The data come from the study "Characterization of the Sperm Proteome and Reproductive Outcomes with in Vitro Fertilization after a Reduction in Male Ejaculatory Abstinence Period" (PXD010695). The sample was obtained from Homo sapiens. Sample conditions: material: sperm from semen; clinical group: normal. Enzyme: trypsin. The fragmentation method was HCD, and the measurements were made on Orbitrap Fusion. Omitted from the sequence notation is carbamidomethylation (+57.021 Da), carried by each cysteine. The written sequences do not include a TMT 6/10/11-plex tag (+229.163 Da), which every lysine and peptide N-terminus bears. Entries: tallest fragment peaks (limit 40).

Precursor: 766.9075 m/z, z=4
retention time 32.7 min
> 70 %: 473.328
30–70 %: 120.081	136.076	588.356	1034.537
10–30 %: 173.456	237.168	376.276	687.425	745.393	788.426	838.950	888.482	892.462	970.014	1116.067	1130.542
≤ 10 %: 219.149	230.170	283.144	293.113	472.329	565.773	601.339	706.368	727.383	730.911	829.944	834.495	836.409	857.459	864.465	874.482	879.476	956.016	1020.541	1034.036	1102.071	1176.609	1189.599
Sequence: EIEGSFPNKDTVYEYFVDPK - 0.99
Mods: only the fixed ones; Chemical formula: C134[13C]12H217N26[15N]3O42; Precursor error: -1.3 ppm; Intensity explained: 84%; From protein: Dynein axonemal heavy chain 2 (DNAH2, Q9P225); Protein positions: 2343-2362; Neutral mass: 3063.601 Da
Annotated peaks: imm F = 120.081 | imm Y = 136.076 | cleaved tag = 230.170 | y2(2+) = 237.168 | int. YE = 293.113 | y1 = 376.276 | y2 = 473.328 | y3 = 588.356 | b3 = 601.339 | y4 = 687.425 | b5-18 = 727.383 | b9(2+) = 730.911 | b5 = 745.393 | b10(2+) = 788.426 | b11-18(2+) = 829.944 | y5 = 834.495 | b11(2+) = 838.950 | a6 = 864.465 | b12-18(2+) = 879.476 | b12(2+) = 888.482 | b6 = 892.462 | b13(2+) = 970.014 | b14(2+) = 1034.537 | b15(2+) = 1116.067 | b16(2+) = 1189.599